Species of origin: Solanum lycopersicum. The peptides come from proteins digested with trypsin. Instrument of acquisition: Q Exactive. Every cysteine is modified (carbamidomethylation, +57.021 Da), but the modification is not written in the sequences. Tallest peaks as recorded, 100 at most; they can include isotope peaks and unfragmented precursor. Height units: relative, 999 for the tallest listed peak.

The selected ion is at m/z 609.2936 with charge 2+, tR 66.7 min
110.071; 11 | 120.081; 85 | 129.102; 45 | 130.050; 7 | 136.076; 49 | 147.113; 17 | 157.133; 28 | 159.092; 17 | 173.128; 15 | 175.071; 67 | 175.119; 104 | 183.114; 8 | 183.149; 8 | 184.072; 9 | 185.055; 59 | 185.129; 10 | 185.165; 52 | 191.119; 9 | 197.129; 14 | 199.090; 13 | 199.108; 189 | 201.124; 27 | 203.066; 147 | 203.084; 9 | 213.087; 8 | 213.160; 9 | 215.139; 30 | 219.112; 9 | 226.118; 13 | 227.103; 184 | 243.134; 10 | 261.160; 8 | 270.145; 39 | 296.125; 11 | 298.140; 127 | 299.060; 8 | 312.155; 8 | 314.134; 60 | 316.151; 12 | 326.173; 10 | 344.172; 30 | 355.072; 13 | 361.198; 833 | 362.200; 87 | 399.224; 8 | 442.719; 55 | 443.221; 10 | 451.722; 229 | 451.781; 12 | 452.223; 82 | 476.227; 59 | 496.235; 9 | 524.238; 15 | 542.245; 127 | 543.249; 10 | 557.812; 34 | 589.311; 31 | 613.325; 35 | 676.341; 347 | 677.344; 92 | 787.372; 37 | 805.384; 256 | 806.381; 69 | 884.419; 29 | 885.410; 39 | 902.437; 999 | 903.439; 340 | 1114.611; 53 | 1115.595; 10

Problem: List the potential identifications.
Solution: DSLPESIDWR, probability 99%

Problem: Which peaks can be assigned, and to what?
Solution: 159.092 immonium W, 173.128 internal SL-CO, 175.071 a(2), 175.119 y(1), 183.114 internal SL-H2O, 185.055 b(2)-H2O, 199.108 internal PE-CO, 201.124 internal SL, 203.066 b(2), 227.103 internal PE, 296.125 internal PES-H2O, 298.140 b(3)-H2O, 314.134 internal PES, 316.151 b(3), 344.172 y(2)-NH3, 361.198 y(2), 362.200 y(2) iso1, 442.719 y(7)-H2O²⁺, 443.221 y(7)-H2O²⁺ iso1, 451.722 y(7)²⁺, 452.223 y(7)²⁺ iso1, 476.227 y(3), 524.238 b(5)-H2O, 542.245 b(5), 543.249 b(5) iso1, 589.311 y(4), 676.341 y(5), 677.344 y(5) iso1, 787.372 y(6)-H2O, 805.384 y(6), 806.381 y(6) iso1, 884.419 y(7)-H2O, 885.410 y(7)-NH3, 902.437 y(7), 903.439 y(7) iso1

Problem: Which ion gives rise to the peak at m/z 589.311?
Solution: Peak at m/z 589.311, assigned y(4): the last 4 residues (IDWR), charge 1+.

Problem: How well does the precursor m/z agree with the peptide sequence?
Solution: The expected m/z is 609.2935, making the error +0.2 ppm.

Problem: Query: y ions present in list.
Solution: y1, y2, y3, y4, y5, y6 and y7.